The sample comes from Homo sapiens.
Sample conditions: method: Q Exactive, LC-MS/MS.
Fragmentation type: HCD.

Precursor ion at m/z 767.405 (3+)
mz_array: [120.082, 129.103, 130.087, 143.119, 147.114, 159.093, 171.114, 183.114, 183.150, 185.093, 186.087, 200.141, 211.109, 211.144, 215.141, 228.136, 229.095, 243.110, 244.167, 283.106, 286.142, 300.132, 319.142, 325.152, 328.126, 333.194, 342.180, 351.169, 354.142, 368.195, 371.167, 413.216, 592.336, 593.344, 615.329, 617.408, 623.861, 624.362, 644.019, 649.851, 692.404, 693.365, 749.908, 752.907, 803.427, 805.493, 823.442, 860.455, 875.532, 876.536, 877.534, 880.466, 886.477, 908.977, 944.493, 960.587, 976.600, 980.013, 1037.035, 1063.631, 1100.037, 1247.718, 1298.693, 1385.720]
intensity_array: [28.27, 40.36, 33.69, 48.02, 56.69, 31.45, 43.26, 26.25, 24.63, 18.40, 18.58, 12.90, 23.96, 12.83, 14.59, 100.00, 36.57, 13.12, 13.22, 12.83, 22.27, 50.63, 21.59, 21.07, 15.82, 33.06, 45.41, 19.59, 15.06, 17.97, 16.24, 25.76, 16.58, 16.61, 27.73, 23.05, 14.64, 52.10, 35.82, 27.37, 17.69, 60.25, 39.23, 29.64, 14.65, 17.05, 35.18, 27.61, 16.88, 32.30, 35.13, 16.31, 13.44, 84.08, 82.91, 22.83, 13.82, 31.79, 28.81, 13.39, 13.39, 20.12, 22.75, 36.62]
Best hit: INNAAGNFISPTERLSPNAWK 99%
PTMs: none; Chemical formula: C102H158N30O31; Cleavages seen: 12 of 20; From protein: 2,4-dienoyl-CoA reductase [(3E)-enoyl-CoA-producing], mitochondrial (DECR1, Q16698); Protein positions: 142-162; Organism: Homo sapiens; Measured neutral mass: 2299.193 Da; Order taken from the database: I1-N2, P11-S16, P17-A19
What each peak is: 147.114 -> y1; 333.194 -> y2; 615.329 -> y5; 1298.693 -> y11; 649.851 -> y11++; 1385.720 -> y12; 693.365 -> y12++; 749.908 -> y13++; 823.442 -> y14++; 880.466 -> y15++; 908.977 -> y16++; 944.493 -> y17++; 980.013 -> y18++; 1037.035 -> y19++; 228.136 -> b2; 342.180 -> b3; 413.216 -> b4; 129.103 -> y1-H2O; 130.087 -> y1-NH3; 211.109 -> b2-NH3; 325.152 -> b3-NH3; 200.141 -> a2; 185.093 -> internal-SP; 186.087 -> internal-NA; 229.095 -> internal-NN; 243.110 -> internal-AGN; 286.142 -> internal-SPT; 300.132 -> internal-NNA; 319.142 -> internal-GNF; 371.167 -> internal-NNAA; 120.082 -> immonium F; 159.093 -> immonium W